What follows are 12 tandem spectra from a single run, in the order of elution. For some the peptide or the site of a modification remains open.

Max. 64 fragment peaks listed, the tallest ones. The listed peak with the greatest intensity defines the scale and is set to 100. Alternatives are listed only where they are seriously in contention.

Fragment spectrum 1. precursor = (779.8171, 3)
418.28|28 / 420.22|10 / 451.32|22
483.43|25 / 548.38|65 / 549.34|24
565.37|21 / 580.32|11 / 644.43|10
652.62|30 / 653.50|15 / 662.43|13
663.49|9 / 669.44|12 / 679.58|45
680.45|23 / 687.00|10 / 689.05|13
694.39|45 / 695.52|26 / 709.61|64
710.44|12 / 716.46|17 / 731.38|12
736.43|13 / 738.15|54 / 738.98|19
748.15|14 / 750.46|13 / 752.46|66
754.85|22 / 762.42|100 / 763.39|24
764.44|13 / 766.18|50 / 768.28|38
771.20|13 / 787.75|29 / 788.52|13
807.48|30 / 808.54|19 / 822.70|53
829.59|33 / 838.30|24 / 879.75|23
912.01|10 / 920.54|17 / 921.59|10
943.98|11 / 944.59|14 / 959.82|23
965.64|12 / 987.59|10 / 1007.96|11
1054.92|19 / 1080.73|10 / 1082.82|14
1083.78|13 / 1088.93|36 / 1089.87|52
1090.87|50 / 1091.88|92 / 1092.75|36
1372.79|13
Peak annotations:
b1 420.22
y1 451.32
b3^2+ 483.43
y2 580.32
y9^2+ 687.00
y3 694.39
y3 isotope 695.52
b7^2+ 709.61
b8^2+ 766.18
y4 807.48
y4 isotope 808.54
b9^2+ 822.70
b10^2+ 879.75
y5 920.54
y5 isotope 921.59
b11^2+ 943.98
y11^2+ 959.82
b3 965.64
y9 1372.79
Assignment: [+304.2071]-DLK[+304.2071]PQNLLINEK[+304.2071] - high
Error: +1.9 ppm
Share of listed intensity explained: 28%
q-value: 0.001
Precursor neutral mass: 2336.429 Da
Residues the ladder does not order: L2-K3, P4-L7

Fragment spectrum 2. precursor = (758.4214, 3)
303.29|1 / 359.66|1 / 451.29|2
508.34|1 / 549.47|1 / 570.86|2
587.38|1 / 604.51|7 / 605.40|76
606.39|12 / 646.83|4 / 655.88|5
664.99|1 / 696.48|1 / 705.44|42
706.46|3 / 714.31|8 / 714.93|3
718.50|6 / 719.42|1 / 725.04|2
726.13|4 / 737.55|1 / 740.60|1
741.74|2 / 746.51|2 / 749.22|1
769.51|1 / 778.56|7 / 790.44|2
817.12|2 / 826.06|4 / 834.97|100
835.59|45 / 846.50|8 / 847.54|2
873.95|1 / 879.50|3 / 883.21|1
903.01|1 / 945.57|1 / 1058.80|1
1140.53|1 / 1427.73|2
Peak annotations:
y1 451.29
y3 605.40
y3 isotope 606.39
b10-H2O^2+ 655.88
b4-H2O or b11-H2O^2+ 705.44
b11^2+ 714.31
y4 718.50
y4 isotope 719.42
b12^2+ 778.56
b13-H2O^2+ 826.06
b13^2+ 834.97
y5 846.50
y5 isotope 847.54
b6 879.50
b8 1140.53
b11 1427.73
Assignment: [+304.2071]-MLSSGVC[+57.0215]TSTVQLPGK[+304.2071] - high
Error: +0.3 ppm
Share of listed intensity explained: 75%
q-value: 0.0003
Precursor neutral mass: 2272.242 Da
Residues the ladder does not order: M1-V6, C7-T8, S9-V11, P14-G15

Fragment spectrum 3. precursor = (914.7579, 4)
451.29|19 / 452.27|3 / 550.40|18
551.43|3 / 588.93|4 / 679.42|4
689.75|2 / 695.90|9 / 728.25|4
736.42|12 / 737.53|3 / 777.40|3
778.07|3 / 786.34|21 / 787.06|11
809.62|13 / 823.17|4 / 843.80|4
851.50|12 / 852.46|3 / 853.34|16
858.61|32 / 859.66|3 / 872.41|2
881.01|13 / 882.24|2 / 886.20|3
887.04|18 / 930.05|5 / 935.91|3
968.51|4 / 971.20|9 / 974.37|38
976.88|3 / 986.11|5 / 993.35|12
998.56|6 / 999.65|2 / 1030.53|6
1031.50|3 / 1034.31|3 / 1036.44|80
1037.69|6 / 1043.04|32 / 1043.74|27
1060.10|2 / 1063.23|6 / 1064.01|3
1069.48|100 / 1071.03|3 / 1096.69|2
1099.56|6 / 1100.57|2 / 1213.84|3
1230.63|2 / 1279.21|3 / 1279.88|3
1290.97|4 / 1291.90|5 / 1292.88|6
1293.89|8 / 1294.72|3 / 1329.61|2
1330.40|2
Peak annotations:
y1 451.29
y1 isotope 452.27
y2 550.40
y2 isotope 551.43
y3 679.42
b14^3+ 695.90
y4 736.42
y4 isotope 737.53
y11^2+ 786.34
b17^3+ 809.62
y5 851.50
y5 isotope 852.46
b18^3+ 853.34
b10^2+ 858.61
b19^3+ 887.04
y15^2+ 971.20
b21^3+ 974.37
b13^2+ 986.11
b22^3+ 993.35
y6 998.56
y6 isotope 999.65
b23^3+ 1036.44
b14^2+ 1043.04
b4-H2O 1043.74
b24^3+ 1069.48
y7 1099.56
y7 isotope 1100.57
b17^2+ 1213.84
y8 1230.63
b18^2+ 1279.21
Assignment: [+304.2071]-RK[+304.2071]PADLQNLAPGTNPPFMTFDGEVK[+304.2071] - high
Error: +0.3 ppm
Share of listed intensity explained: 78%
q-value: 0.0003
Precursor neutral mass: 3655.002 Da
Residues the ladder does not order: R1-A10, P11-T13, P15-F17

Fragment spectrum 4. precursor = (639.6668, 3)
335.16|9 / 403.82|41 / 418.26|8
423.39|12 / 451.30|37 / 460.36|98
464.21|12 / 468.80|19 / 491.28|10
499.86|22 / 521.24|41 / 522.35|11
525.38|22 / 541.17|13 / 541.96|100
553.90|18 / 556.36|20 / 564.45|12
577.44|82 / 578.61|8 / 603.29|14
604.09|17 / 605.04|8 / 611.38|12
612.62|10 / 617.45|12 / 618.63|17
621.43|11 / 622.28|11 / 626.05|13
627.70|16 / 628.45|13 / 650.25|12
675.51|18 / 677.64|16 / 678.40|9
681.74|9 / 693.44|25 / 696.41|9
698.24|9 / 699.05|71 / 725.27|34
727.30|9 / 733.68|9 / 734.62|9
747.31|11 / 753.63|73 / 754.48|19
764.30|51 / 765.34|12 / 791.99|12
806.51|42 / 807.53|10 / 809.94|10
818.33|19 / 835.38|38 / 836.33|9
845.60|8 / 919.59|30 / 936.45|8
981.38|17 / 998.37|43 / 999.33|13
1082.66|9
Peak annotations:
y2 335.16
b1 or y7^2+ 418.26
y3 464.21
y8^2+ 499.86
y4 521.24
y4 isotope 522.35
b6^2+ 541.96
y9^2+ 556.36
b7^2+ 577.44
y5 650.25
b3 693.44
b9^2+ 699.05
y6-NH3 747.31
y6 764.30
y6 isotope 765.34
b11^2+ 791.99
b4 806.51
b4 isotope 807.53
y7-NH3 818.33
y7 835.38
y7 isotope 836.33
b5 919.59
y8-NH3 981.38
y8 998.37
y8 isotope 999.33
b6 1082.66
Assignment: [+304.2071]-IFQILYANEGEC[+57.0215]R - high
Error: -0.1 ppm
Share of listed intensity explained: 51%
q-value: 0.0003
Precursor neutral mass: 1915.979 Da
Residues the ladder does not order: I1-Q3, C12-R13

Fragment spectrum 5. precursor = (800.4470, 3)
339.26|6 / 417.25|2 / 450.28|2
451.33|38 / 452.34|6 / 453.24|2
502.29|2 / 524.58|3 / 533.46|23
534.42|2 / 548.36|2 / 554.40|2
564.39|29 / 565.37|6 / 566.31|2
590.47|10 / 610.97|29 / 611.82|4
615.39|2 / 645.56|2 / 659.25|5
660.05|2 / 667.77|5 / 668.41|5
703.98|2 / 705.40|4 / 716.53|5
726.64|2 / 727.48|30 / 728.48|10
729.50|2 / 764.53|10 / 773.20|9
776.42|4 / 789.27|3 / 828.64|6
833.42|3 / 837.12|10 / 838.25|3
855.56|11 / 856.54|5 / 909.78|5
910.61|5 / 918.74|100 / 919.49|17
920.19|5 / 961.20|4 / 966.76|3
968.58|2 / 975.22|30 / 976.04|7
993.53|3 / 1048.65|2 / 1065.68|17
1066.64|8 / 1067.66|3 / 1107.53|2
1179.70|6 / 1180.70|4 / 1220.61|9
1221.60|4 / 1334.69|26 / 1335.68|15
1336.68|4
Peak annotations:
y1 451.33
y1 isotope 452.34
y6^2+ 533.46
b8^2+ 554.40
y2 564.39
y2 isotope 565.37
b3 or y7^2+ 590.47
b9^2+ 610.97
b4 705.40
b11^2+ 716.53
y3 727.48
y3 isotope 728.48
b12^2+ 773.20
b5 776.42
b6 833.42
b13^2+ 837.12
y4 855.56
y4 isotope 856.54
b14^2+ 918.74
y5 968.58
b15^2+ 975.22
b7 993.53
y6-NH3 1048.65
y6 1065.68
y6 isotope 1066.64
b8 1107.53
y7 1179.70
y7 isotope 1180.70
b9 1220.61
b9 isotope 1221.60
b10 1334.69
b10 isotope 1335.68
Assignment: [+304.2071]-ALTDAGC[+57.0215]NLNPLQYIK[+304.2071] - high
Error: +0.7 ppm
Share of listed intensity explained: 78%
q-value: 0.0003
Precursor neutral mass: 2398.319 Da
Residues the ladder does not order: A1-D4

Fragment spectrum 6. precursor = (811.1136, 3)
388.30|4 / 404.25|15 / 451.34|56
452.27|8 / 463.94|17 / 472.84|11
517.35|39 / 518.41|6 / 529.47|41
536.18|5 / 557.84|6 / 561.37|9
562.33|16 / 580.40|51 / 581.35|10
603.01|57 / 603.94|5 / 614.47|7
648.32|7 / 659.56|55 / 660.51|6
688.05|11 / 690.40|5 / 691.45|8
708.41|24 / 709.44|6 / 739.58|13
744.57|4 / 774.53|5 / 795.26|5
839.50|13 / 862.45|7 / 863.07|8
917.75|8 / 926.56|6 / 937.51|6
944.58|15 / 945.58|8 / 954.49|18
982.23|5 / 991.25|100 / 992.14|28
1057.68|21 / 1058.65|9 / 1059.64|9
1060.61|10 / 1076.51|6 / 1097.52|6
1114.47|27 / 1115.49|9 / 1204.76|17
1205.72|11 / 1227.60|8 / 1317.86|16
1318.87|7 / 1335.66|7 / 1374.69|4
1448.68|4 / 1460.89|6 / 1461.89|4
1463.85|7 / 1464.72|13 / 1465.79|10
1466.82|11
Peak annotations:
b1 404.25
y1 451.34
y1 isotope 452.27
b7^2+ 472.84
b2 517.35
b2 isotope 518.41
b8^2+ 529.47
y6^2+ 557.84
y2-H2O 562.33
y2 580.40
y2 isotope 581.35
b9^2+ 603.01
b3 614.47
b10^2+ 659.56
y8^2+ 688.05
y3-H2O 690.40
y3-NH3 691.45
y3 708.41
y3 isotope 709.44
b11^2+ 739.58
y9^2+ 744.57
y4 839.50
b13^2+ 862.45
y5-NH3 937.51
b7 944.58
b7 isotope 945.58
y5 954.49
b15^2+ 991.25
b8 1057.68
b8 isotope 1058.65
y6-NH3 1097.52
y6 1114.47
y6 isotope 1115.49
b9 1204.76
b9 isotope 1205.72
y7 1227.60
b10 1317.86
b10 isotope 1318.87
y8 1374.69
Assignment: [+304.2071]-VLPGSSVLFLC[+57.0215]DMQEK[+304.2071] - high
Error: +1.7 ppm
Share of listed intensity explained: 79%
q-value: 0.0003
Precursor neutral mass: 2430.319 Da
Residues the ladder does not order: G4-V7

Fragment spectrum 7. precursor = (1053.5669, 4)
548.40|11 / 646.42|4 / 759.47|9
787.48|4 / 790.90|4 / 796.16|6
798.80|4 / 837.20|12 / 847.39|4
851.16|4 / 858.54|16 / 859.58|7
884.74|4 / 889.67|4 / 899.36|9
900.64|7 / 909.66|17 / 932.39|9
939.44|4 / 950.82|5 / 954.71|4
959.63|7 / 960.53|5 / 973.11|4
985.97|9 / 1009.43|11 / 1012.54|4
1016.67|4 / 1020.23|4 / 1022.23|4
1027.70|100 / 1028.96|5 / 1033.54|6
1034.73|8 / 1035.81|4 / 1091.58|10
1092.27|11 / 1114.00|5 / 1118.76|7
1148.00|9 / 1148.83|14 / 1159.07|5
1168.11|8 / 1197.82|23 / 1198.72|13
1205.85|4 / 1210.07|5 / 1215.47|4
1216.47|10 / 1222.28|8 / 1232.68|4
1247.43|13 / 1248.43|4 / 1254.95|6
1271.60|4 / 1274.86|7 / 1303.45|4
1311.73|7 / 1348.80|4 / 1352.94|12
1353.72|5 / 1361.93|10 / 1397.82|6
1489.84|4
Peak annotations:
y2 548.40
b4 646.42
b5 759.47
b6 858.54
b6 isotope 859.58
b15^2+ 909.66
b7 959.63
b7 isotope 960.53
b8 1016.67
y16^2+ 1091.58
y17^2+ 1148.00
y18^2+ 1197.82
b10 1232.68
y19^2+ 1247.43
y21-H2O^2+ 1352.94
y21^2+ or b11 1361.93
b12 1489.84
Assignment: [+304.2071]-AVGNIVTGTDEQTQVVLNC[+57.0215]DVLSHFPNLLSHPK[+304.2071] - high
Error: +1.0 ppm
Share of listed intensity explained: 30%
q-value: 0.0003
Precursor neutral mass: 4210.238 Da
Residues the ladder does not order: A1-N4, T9-D10, E11-Q12, T13-Q14, N18-H31, P32-K33

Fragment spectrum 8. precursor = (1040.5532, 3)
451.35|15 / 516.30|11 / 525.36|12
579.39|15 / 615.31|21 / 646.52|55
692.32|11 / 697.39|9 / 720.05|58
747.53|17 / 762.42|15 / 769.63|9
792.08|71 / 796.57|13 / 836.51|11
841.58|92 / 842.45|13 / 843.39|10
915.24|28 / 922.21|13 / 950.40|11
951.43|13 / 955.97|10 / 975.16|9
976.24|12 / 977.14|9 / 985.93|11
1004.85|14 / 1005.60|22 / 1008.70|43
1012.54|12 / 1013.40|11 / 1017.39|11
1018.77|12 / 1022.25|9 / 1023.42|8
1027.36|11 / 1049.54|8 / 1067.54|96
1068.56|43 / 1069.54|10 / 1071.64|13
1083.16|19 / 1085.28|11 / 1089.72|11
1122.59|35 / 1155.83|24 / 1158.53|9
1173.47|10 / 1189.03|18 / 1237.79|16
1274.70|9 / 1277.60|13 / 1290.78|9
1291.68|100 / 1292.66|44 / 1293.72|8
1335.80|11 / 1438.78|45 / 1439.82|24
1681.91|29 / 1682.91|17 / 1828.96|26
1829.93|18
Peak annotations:
y1 451.35
y2 579.39
y9^2+ 646.52
y3 692.32
y10^2+ 720.05
b12-H2O^2+ 747.53
y4-NH3 762.42
y11^2+ 769.63
b13^2+ 792.08
y5 836.51
b14^2+ 841.58
b15^2+ 915.24
y14^2+ 922.21
b7-H2O 950.40
y6 or b7-NH3 951.43
y16^2+ 1027.36
b8-H2O 1049.54
b8 1067.54
b8 isotope 1068.56
b18^2+ 1085.28
y9-NH3 1274.70
b10 1277.60
y9 1291.68
y9 isotope 1292.66
y10 1438.78
y10 isotope 1439.82
b14 1681.91
b14 isotope 1682.91
b15 1828.96
b15 isotope 1829.93
Assignment: [+304.2071]-GIGM[+15.9949]GMTVPISFAVFPNEDGSLQK[+304.2071] - low; alternatively [+304.2071]-GIGMGM[+15.9949]TVPISFAVFPNEDGSLQK[+304.2071] - very low
Precursor neutral mass: 3118.638 Da

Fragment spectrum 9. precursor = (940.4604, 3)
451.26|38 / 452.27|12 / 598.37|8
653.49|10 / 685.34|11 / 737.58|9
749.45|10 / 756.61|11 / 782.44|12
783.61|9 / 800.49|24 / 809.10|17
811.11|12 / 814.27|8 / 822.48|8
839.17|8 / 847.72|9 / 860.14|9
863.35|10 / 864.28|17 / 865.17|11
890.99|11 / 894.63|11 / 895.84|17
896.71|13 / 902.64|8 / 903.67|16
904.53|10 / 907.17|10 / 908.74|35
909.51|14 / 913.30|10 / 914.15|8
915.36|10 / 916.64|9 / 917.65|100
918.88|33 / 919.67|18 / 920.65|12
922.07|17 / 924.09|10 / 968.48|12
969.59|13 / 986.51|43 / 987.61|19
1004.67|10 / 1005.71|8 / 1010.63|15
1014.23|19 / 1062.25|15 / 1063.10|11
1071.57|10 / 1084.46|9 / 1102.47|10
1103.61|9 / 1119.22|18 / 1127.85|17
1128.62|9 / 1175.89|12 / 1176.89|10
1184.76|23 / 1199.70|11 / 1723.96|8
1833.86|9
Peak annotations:
y1 451.26
y1 isotope 452.27
y2 598.37
y3 685.34
y9^2+ 737.58
b4 749.45
y4-H2O 782.44
y4 800.49
y10^2+ or b11^2+ 811.11
b13-H2O^2+ 908.74
b13^2+ 917.65
y5-H2O 968.48
b6 969.59
y5 986.51
y5 isotope 987.61
b14^2+ 1010.63
y15^2+ 1071.57
b7 1084.46
y7 or b8 1199.70
b13 1833.86
Assignment: [+304.2071]-LLFAGYDDFNC[+57.0215]NVWDSM[+15.9949]K[+304.2071] - high
Error: +0.1 ppm
Share of listed intensity explained: 43%
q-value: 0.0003
Precursor neutral mass: 2818.359 Da
Residues the ladder does not order: L1-F3, G5-Y6, D8-F9, N10-V13

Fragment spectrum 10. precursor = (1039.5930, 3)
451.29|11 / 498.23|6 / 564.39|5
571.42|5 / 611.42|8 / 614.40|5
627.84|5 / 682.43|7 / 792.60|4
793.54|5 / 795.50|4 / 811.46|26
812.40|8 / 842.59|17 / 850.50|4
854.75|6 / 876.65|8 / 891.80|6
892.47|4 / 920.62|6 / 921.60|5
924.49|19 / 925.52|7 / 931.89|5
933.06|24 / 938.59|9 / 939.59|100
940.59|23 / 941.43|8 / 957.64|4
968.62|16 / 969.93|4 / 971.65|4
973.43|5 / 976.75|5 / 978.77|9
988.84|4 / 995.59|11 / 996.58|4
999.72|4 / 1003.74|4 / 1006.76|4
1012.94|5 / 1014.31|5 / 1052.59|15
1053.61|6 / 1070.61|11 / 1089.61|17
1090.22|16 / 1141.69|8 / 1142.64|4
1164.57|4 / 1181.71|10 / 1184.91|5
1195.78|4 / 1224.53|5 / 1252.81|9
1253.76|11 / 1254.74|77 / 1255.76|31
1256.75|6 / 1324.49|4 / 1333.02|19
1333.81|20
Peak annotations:
y1 451.29
y2 614.40
y4 842.59
b14^2+ 876.65
b15^2+ 933.06
y5 939.59
y5 isotope 940.59
b6 957.64
b16^2+ 968.62
y6 or b7-H2O 1052.59
b7 1070.61
b18^2+ 1089.61
b8 1141.69
b8 isotope 1142.64
y7 1181.71
y8 1252.81
b9 1254.74
b9 isotope 1255.76
b10-H2O or b22^2+ 1333.81
Assignment: [+304.2071]-ISTYSTIAIPSIEAIAELPLDYK[+304.2071] - high
Error: +0.6 ppm
Share of listed intensity explained: 57%
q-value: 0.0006
Precursor neutral mass: 3115.757 Da
Residues the ladder does not order: I1-T6, P10-A14, E17-L18, L20-D21

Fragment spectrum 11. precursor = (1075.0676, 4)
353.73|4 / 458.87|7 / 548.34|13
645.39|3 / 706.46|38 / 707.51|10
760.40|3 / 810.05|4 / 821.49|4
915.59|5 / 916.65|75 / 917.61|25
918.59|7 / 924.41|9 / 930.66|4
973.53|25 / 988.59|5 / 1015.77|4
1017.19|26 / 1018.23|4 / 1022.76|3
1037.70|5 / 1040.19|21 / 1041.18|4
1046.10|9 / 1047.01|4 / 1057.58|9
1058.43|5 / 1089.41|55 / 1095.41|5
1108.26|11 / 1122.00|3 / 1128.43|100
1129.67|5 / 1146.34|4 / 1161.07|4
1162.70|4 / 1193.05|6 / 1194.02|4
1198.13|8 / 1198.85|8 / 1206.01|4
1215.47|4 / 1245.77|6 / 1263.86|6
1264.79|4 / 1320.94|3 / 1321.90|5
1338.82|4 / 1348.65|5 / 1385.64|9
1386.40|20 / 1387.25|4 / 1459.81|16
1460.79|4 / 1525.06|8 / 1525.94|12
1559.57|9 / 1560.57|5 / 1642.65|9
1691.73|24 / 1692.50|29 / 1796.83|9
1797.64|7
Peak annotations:
y4^2+ 353.73
y6^2+ 458.87
y4 706.46
y4 isotope 707.51
y6 916.65
y6 isotope 917.61
b6 930.66
y7 1015.77
b15^2+ 1017.19
b17-H2O^2+ 1108.26
y8 1162.70
b20^2+ 1263.86
b22^2+ 1385.64
b24^2+ 1525.06
b25-H2O^2+ 1559.57
b27^2+ 1691.73
b29^2+ 1796.83
Assignment: [+304.2071]-AQQVQAPVELYSDWLTVGHVDEFMSFVPIPGTK[+304.2071] - fairly high
Error: -0.3 ppm
Share of listed intensity explained: 36%
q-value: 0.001
Precursor neutral mass: 4296.241 Da
Residues the ladder does not order: A1-A6, P7-L15, T16-V20, D21-E22, F23-M24, P28-I29, P30-K33

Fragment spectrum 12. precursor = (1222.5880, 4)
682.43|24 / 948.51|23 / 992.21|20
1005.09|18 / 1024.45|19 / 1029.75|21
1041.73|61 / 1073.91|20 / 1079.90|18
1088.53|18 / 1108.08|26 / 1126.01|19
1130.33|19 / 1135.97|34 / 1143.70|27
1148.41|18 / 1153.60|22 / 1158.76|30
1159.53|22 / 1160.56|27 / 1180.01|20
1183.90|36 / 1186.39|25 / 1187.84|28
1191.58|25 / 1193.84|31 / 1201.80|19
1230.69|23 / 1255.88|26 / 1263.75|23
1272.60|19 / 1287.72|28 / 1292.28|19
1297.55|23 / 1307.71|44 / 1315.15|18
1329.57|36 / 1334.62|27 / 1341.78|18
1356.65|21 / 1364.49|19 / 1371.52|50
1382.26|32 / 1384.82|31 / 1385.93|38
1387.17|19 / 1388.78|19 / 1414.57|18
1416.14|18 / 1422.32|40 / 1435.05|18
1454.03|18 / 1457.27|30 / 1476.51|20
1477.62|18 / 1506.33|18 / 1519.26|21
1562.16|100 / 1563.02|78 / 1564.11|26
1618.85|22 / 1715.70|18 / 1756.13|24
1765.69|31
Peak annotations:
b3 682.43
y18^2+ 1005.09
y28^3+ 1041.73
y9 1088.53
b8 1230.69
y22^2+ 1263.75
y11 1272.60
y23^2+ 1329.57
y24^2+ or y12 1385.93
y28^2+ 1562.16
y31^2+ 1756.13
b12 1765.69
Assignment: [+304.2071]-VYDAC[+57.0215]MDAFDC[+57.0215]LPLAALMNQQFLC[+57.0215]VHGGLSPEINTLDDIR - fairly high
Error: +1.2 ppm
Share of listed intensity explained: 24%
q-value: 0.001
Precursor neutral mass: 4886.323 Da
Residues the ladder does not order: V1-D3, A4-A8, D10-L12, P13-L17, N19-F22, L23-L29, S30-P31, E32-R40

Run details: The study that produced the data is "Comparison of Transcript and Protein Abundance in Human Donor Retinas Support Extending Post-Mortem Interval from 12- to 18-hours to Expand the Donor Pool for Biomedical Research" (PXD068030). The sample under study is from Homo sapiens. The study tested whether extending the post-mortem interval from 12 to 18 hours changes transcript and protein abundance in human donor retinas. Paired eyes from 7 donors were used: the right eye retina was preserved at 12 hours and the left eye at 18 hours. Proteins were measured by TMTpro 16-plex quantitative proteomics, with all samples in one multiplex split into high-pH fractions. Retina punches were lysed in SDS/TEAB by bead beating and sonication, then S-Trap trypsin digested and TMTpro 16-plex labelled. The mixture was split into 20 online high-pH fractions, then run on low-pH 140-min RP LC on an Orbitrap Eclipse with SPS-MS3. The sample: material: retina (macular punch inferior to fovea); mixed in multiplex: post-mortem interval 12 h and 18 h, 7 donors; fraction: high pH fraction 32% acetonitrile. enzyme=trypsin. Instrument = Orbitrap Eclipse; fragmentation = CID. MS2 resolution: low (0.5 m/z tolerance).